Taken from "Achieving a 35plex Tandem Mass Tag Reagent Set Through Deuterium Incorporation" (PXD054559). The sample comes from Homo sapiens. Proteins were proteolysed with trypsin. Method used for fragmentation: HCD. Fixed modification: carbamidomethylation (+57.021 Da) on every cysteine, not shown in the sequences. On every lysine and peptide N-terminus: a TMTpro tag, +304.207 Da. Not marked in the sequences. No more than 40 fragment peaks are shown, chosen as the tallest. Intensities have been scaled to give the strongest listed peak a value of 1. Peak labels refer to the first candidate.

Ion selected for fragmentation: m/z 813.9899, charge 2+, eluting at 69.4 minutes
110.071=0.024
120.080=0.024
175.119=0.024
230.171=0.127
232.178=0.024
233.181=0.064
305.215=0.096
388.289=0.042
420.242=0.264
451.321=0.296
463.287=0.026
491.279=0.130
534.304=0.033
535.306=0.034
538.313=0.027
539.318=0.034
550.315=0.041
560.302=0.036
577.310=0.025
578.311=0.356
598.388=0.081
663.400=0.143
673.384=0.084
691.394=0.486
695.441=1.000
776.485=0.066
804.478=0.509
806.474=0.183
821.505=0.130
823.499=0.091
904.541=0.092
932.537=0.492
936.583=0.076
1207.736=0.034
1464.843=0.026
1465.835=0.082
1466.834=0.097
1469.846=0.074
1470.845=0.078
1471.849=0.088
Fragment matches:
451.321 y1 +K
598.388 y2 +F
695.441 y3 +P
823.499 y4 +Q
936.583 y5 +L
1207.736 y8 +ASL
420.242 b1 +D
491.279 b2 +A
578.311 b3 +S
691.394 b4 +L
804.478 b5 +L
932.537 b6 +Q
806.474 y4-NH3
560.302 b3-H2O
673.384 b4-H2O
463.287 a2
550.315 a3
663.400 a4
776.485 a5
904.541 a6
120.080 F immonium
305.215 whole tag
Peptide candidates:
  DASLLQPFK [0.99]
Modifications: only the fixed ones; Elemental formula: C63[13C]14H125N13[15N]4O20; Calculated mass: 1625.9638 Da; Precursor error: +0.9 ppm; Explained intensity: 82%; Bonds covered: 8 of 8; Source protein: NAD kinase (NADK, O95544); Protein positions: 115-123; Organism: Homo sapiens; Observed mass: 1625.965 Da; Order taken from the database: none